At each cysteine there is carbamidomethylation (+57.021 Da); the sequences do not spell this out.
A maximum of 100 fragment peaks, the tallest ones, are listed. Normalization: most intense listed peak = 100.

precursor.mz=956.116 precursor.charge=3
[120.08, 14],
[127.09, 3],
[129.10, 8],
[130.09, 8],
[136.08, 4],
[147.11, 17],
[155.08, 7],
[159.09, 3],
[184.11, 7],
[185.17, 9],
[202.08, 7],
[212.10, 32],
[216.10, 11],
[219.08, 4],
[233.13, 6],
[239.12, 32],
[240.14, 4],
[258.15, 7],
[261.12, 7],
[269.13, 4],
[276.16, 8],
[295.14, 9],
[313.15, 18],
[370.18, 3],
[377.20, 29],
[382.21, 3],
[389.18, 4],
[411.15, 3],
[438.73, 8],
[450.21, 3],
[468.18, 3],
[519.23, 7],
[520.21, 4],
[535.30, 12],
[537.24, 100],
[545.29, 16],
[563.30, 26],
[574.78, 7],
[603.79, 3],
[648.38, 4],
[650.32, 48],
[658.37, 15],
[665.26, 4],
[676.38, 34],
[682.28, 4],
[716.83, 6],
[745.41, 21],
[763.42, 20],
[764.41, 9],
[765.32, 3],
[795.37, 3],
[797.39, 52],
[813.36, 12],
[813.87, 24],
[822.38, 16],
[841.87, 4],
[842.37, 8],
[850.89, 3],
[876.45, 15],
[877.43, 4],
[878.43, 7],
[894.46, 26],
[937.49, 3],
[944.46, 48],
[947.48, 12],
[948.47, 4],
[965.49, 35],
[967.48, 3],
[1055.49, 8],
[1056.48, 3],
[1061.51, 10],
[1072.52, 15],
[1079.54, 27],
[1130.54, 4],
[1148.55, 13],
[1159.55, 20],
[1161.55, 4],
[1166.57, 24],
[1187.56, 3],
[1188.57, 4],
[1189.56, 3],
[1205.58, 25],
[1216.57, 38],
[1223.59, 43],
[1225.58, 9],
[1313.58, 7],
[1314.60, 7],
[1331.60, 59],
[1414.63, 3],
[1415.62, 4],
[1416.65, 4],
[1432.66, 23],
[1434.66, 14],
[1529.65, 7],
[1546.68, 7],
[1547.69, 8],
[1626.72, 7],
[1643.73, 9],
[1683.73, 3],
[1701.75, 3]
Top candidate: HTGPGILSMANSGPNTN(deam)GSQFFICTEK
Confidence: 0.99
Not ruled out: none
Modifications: deamidation on N17
Chemical formula: C122H188N34O42S2
Calculated monoisotopic mass: 2865.3062 Da
Share of listed intensity explained: 87%
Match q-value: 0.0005
From protein: Peptidyl-prolyl cis-trans isomerase CYP19-3 (CYP19-3, Q38867)
Residues: 99-125
Organism: Arabidopsis thaliana
Order not fixed by the main ion series: H1-T2, G3-G5
Assigned peaks:
  120.08 Imm-F
  127.09 int. GP-CO
  129.10 y(1)-H2O
  130.09 y(1)-NH3
  147.11 y(1)
  155.08 int. GP
  184.11 int. PN-CO
  202.08 int. NS
  212.10 int. PN
  216.10 int. NT
  219.08 int. SM
  239.12 b(2)
  258.15 y(2)-H2O
  269.13 y(4)²⁺
  276.16 y(2)
  295.14 int. FF
  313.15 int. PNT
  370.18 int. GPNT
  377.20 y(3)
  382.21 b(8)²⁺
  438.73 b(9)-H2O²⁺
  450.21 b(5)
  519.23 y(4)-H2O
  520.21 y(4)-NH3
  535.30 a(6)
  537.24 y(4)
  545.29 b(6)-H2O
  563.30 b(6)
  574.78 b(12)-H2O²⁺
  648.38 a(7)
  650.32 y(5)
  658.37 b(7)-H2O
  676.38 b(7)
  716.83 y(12)²⁺
  745.41 b(8)-H2O
  763.42 b(8)
  797.39 y(6)
  813.36 y(14)-H2O²⁺
  813.87 y(14)-NH3²⁺
  822.38 y(14)²⁺
  841.87 y(15)-H2O²⁺
  842.37 y(15)-NH3²⁺
  850.89 y(15)²⁺
  876.45 b(9)-H2O
  894.46 b(9)
  944.46 y(7)
  947.48 b(10)-H2O
  965.49 b(10)
  1055.49 y(8)-NH3
  1072.52 y(8)
  1079.54 b(11)
  1148.55 b(12)-H2O
  1159.55 y(9)
  1166.57 b(12)
  1205.58 b(13)-H2O
  1216.57 y(10)
  1223.59 b(13)
  1313.58 y(11)-H2O
  1331.60 y(11)
  1414.63 y(12)-H2O
  1415.62 y(12)-NH3
  1432.66 y(12)
  1546.68 y(13)
  1547.69 y(13)+i
  1626.72 y(14)-NH3
  1643.73 y(14)
  1683.73 y(15)-NH3

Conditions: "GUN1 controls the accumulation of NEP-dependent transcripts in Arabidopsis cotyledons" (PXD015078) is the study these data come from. Organism: Arabidopsis thaliana. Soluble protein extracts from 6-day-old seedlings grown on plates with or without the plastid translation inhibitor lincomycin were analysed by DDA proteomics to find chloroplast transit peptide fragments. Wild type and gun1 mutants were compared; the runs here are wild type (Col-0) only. The sample: strain: Col-0; genotype: wild type; material: seedlings (cotyledons); treatment: lincomycin; time: 6 days after sowing; extract: soluble protein fraction. Cleavage enzyme: trypsin. Analysis was carried out on Q Exactive.